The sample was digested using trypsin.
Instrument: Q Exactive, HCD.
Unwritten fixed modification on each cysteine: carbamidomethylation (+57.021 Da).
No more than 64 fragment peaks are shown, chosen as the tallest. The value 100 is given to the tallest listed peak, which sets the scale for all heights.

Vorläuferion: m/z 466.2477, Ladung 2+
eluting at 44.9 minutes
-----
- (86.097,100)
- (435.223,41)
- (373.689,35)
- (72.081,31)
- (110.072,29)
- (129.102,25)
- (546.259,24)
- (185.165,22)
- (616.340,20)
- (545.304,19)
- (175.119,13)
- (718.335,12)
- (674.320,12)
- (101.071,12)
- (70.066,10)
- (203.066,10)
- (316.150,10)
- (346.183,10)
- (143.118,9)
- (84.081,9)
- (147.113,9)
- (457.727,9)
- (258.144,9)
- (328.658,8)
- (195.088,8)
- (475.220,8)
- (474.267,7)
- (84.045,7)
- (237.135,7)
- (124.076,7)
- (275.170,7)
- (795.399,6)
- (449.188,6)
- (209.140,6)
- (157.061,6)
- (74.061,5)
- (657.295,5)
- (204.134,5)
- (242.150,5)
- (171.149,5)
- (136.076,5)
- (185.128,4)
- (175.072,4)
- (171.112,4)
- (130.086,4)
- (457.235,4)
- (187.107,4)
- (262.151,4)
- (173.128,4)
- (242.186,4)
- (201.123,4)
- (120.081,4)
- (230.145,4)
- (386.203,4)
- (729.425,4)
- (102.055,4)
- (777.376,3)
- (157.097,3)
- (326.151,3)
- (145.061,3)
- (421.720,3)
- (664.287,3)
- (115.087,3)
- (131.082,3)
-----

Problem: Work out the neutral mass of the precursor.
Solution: It is 930.481 Da, since (m/z − 1.00728) × 2 gives that value.

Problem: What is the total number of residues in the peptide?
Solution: Residue count: 9.

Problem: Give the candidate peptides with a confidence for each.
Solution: {"SDLAAAQQK": "99%"}

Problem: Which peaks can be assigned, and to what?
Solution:
imm(Q-NH3) 84.045
imm(K-NH3) 84.081
imm(L/I) 86.097
imm(Q) 101.071
y1-H2O 129.102
y1-NH3 130.086
y1 147.113
a2 175.072
b2 203.066
y2-NH3 258.144
y2 275.170
b3 316.150
y3-NH3 386.203
y4 474.267
y5 545.304
y6 616.340
y7 729.425

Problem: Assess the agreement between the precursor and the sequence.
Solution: The calculated m/z comes out at 466.2458, for an error of +4.1 ppm.

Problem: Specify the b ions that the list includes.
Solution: b2 and b3.

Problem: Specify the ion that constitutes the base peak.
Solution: The m/z 86.097 peak is imm(L/I), meaning the immonium ion of leucine or isoleucine.

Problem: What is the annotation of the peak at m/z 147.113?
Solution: m/z 147.113 is assigned as y1, that is, the last residue (K), charge 1+.